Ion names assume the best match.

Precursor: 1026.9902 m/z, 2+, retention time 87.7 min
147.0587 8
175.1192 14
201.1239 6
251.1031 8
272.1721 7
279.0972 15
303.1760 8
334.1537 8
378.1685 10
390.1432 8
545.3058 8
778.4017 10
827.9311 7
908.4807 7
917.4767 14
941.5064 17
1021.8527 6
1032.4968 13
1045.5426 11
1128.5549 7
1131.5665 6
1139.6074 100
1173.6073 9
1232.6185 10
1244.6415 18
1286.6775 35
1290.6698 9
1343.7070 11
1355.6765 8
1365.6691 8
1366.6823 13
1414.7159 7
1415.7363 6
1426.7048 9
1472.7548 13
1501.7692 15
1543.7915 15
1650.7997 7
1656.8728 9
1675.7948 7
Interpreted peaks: 175.1192 -> y1 | 303.1760 -> y3 | 545.3058 -> y5 | 941.5064 -> y9 | 1139.6074 -> y11 | 1286.6775 -> y12 | 1501.7692 -> y14 | 279.0972 -> b2 | 378.1685 -> b3 | 251.1031 -> a2 | 390.1432 -> int C[Propionamide]SQ
Best hit: DYVC[Propionamide]SQFPTPEAVLEGAR, 90%
Elemental formula: C90H137N23O30S | Intensity explained: 47% | Bond coverage: 9 of 17 | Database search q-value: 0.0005

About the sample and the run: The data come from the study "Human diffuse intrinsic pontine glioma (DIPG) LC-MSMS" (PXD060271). The sample comes from Homo sapiens. The sample: material: cells; extract: anti-Flag immunoprecipitation. The sample was digested using trypsin. MS/MS on Q Exactive HF, fragmentation by HCD.